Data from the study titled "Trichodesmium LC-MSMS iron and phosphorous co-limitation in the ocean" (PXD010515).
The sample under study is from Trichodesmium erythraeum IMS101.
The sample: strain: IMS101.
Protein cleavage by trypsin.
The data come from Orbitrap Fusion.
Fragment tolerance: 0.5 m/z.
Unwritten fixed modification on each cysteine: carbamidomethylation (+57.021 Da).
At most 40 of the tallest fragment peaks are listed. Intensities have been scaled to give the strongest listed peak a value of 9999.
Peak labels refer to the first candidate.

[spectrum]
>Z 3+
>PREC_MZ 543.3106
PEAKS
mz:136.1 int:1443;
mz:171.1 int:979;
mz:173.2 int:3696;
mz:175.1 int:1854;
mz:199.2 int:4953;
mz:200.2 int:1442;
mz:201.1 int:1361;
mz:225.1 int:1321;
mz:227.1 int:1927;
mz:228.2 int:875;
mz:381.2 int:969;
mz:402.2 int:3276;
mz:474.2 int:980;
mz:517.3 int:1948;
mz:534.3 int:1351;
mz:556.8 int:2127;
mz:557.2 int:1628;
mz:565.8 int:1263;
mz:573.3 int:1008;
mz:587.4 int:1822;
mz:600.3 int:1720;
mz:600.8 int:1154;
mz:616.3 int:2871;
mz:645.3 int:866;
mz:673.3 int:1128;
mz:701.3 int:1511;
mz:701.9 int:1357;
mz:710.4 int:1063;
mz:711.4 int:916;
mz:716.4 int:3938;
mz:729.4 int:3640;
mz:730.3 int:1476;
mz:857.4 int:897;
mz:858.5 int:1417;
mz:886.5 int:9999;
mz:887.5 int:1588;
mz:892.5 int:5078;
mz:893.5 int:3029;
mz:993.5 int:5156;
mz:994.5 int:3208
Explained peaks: immonium Y = 136.1, y1 = 175.1, a2 = 199.2, b2 = 227.1, y3 = 402.2, y4 = 517.3, y9-H2O++ or b10++ = 556.8, y9++ = 565.8, y10-H2O++ = 600.3, y5 = 616.3, y11++ = 645.3, y12++ = 701.3, y6 = 729.4, y6 M+1 = 730.3, y7 = 892.5, y7 M+1 = 893.5, y8 = 993.5, y8 M+1 = 994.5
Interpretation: ILIASHTYIVDLNR
Probability correct: 0.99
Elemental formula: C74H122N20O21; Theoretical neutral mass: 1626.9093 Da; Matched intensity: 54%; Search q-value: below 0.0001; Source protein: Glycosyl transferase, group 1 (Tery_1099, Q116W0); Position in protein: 3-16; Protein's organism: Trichodesmium erythraeum; Residues whose order the peaks leave open: A4-S5, L12-N13